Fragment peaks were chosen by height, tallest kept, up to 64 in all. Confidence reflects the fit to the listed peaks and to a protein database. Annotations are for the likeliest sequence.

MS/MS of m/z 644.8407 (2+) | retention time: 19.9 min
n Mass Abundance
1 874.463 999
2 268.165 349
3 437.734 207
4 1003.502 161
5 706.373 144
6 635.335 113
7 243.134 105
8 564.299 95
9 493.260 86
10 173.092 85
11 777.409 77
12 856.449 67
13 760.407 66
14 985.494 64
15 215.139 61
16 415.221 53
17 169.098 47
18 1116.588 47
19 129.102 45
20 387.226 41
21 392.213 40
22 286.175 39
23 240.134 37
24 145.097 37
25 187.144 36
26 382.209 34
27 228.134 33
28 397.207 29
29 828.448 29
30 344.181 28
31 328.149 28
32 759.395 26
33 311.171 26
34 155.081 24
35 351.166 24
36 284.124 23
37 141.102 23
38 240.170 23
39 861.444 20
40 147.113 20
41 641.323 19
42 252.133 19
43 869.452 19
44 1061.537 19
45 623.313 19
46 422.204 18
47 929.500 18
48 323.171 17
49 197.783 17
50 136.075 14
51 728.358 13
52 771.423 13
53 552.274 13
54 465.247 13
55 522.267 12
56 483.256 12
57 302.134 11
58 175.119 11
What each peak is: y(1) = 147.11; y(4) = 392.21; y(5) = 493.26; y(6) = 564.30; y(7) = 635.34; y(8) = 706.37; y(9) = 777.41; y(10) = 874.46; y(10)(2+) = 437.73; y(11) = 1003.50; y(12) = 1116.59; b(2) = 173.09; b(3) = 286.18; b(4) = 415.22; y(1)-18 = 129.10; y(9)-18 = 759.40; y(10)-18 = 856.45; y(11)-18 = 985.49; b(2)-18 = 155.08; b(3)-18 = 268.17; b(4)-18 = 397.21; a(2) = 145.10; a(4) = 387.23; internal-PA-28 = 141.10; internal-PA = 169.10; internal-TI-28 = 187.14; internal-TI = 215.14; internal-PAA = 240.13; internal-IE = 243.13; internal-PAAA = 311.17; internal-TIE = 344.18; internal-PAAAA = 382.21; internal-PAAAAT = 483.26
Proposed peptide: ATIEPAAAATSASK (99%)
Mods: none | Share of listed intensity explained: 86% | Bond coverage: 10 of 13 | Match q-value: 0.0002 | Protein: Uncharacterized protein (SMACR_01642, A0A8S9A276) | Residues: 267-280 | Neutral mass: 1287.667 Da | Residues the ladder does not order: A1-T2, S11-S13

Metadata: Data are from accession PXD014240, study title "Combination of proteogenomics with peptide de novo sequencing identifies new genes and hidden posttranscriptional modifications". The sample material stems from Sordaria macrospora. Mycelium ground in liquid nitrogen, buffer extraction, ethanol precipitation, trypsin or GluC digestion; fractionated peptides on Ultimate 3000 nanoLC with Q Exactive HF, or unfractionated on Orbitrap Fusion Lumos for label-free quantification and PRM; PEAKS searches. Conditions of this sample: strain: R19027 (wild type); genotype: wild type; genome: PRJNA391581; material: mycelium; time: 7 days; medium: BMM liquid medium; method: trypsin digestion, pH 8. Enzyme: trypsin.